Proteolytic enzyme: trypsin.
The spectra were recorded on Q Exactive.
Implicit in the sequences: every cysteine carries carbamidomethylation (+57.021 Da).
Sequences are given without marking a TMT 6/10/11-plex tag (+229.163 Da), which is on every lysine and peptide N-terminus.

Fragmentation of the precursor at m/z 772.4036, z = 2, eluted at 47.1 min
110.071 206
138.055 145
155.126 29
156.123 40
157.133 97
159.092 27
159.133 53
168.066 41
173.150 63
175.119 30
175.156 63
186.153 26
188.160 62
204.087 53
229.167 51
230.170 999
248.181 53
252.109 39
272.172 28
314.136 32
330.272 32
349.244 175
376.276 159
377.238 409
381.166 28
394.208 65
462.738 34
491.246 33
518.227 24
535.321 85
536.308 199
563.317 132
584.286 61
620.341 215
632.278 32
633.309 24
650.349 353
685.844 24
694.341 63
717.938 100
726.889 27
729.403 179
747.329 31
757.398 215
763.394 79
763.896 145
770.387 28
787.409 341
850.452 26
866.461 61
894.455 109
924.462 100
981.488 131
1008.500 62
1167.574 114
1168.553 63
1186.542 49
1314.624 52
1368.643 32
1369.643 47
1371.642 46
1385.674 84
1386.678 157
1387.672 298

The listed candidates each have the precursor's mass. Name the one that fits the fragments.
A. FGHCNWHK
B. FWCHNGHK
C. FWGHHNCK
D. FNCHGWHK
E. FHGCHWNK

C fits best.

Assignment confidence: 99%
Identified fragments: 110.071: Imm-H | 159.092: Imm-W | 230.170: cleaved tag | 252.109: internal HN | 349.244: a1 | 376.276: y1 | 377.238: b1 | 381.166: internal WGH | 394.208: y4^2 | 462.738: y5^2 | 491.246: y6^2 | 518.227: internal WGHH | 535.321: a2 | 536.308: y2 | 563.317: b2 | 584.286: y7^2 | 620.341: b3 | 650.349: y3 | 729.403: a4 | 757.398: b4 | 763.394: parent-H2O^2 | 763.896: parent-NH3^2 | 770.387: y4-NH3 | 787.409: y4 | 866.461: a5 | 894.455: b5 | 924.462: y5 | 981.488: y6 | 1008.500: b6 | 1167.574: y7